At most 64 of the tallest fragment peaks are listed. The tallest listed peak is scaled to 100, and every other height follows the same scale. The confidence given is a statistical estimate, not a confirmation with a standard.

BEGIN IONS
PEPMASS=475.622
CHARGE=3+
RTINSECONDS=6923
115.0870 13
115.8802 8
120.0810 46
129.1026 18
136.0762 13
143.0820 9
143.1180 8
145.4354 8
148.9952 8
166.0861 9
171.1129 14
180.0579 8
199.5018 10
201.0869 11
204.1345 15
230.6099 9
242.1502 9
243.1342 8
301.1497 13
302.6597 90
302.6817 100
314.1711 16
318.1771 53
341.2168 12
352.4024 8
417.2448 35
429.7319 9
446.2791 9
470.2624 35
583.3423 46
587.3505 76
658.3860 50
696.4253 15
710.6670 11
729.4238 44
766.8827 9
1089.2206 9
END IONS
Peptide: IGVAELIAAGLVNGK
Assignment confidence: very high, 99%
Not ruled out: none in contention
Modified residues: none
Chemical formula: C64H113N17O19
Monoisotopic mass: 1423.8399 Da
Explained intensity: 58%
Bonds covered: 10 of 14
Precursor neutral mass: 1423.844 Da
Residues whose order the peaks leave open: I1-G2, V3-A4, G10-L11, G14-K15
Interpreted peaks: 204.1345 y2 +GK, 318.1771 y3 +N, 417.2448 y4 +V, 587.3505 y6 +GL, 658.3860 y7 +A, 729.4238 y8 +A, 171.1129 b2 +IG, 341.2168 b4 +VA, 470.2624 b5 +E, 583.3423 b6 +L, 696.4253 b7 +I, 129.1026 y1-H2O, 301.1497 y3-NH3, 143.1180 a2, 115.0870 int AA-CO, 143.0820 int AA, 201.0869 int AE, 242.1502 int AGL, 243.1342 int EL, 314.1711 int AEL

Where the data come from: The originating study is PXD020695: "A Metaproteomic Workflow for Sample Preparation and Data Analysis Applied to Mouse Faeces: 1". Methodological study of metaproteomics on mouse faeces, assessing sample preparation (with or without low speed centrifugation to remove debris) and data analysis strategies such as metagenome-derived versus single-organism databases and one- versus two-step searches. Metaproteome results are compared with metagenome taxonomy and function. Conditions of this sample: organism: mouse gut metagenome; material: faeces. enzyme=trypsin. For these measurements the instrument was Q Exactive HF and fragmentation was done by HCD.